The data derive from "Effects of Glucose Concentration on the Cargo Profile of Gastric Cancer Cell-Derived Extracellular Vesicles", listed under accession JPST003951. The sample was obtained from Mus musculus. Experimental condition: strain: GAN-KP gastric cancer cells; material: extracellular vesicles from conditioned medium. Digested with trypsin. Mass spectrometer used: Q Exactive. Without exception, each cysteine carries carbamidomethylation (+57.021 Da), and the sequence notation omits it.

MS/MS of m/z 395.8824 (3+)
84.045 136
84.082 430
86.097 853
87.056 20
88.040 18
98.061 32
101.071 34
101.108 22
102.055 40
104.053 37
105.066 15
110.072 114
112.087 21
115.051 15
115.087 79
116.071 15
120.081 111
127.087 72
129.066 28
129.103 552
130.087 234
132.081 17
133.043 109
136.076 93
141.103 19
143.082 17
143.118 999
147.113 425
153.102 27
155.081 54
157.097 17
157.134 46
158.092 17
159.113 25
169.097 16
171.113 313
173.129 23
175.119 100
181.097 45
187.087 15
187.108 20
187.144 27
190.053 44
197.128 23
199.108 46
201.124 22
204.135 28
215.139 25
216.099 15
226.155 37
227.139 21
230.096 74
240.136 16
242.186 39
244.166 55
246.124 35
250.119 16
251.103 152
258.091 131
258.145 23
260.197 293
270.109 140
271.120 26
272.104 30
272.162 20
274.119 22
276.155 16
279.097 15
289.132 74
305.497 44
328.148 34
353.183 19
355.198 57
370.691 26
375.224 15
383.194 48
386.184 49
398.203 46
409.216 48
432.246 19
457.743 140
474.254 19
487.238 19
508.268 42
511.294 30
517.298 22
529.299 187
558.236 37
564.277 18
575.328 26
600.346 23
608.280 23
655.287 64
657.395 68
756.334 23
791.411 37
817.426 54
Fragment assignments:
147.113  y1
260.197  y2
375.224  y3
432.246  y4
529.299  y5
657.395  y6
817.426  y7
409.216  y7++
457.743  y8++
305.497  y8+++
508.268  y9++
171.113  b2
272.162  b3
129.103  y1-H2O
130.087  y1-NH3
242.186  y2-H2O
511.294  y5-H2O
153.102  b2-H2O
143.118  a2
244.166  a3
127.087  int. PG-CO
155.081  int. PG
181.097  int. TP-H2O
187.144  int. IT-CO
197.128  int. IT-H2O
199.108  int. TP
215.139  int. IT
226.155  int. KP
230.096  int. PC-CO
258.091  int. PC
270.109  int. PGD
289.132  int. CK
383.194  int. PGDI
386.184  int. PCK
398.203  int. KPGD
655.287  int. PCKPGD
84.082  K-NH3 immonium
86.097  L/I immonium
88.040  D immonium
101.108  K immonium
133.043  C(cam) immonium
ID: GITPCKPGDIK 0.99
Modifications: only the fixed ones
Bonds covered: 9 of 10
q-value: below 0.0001
Organism: Mus musculus
Measured neutral mass: 1184.625 Da
Order taken from the database: G1-I2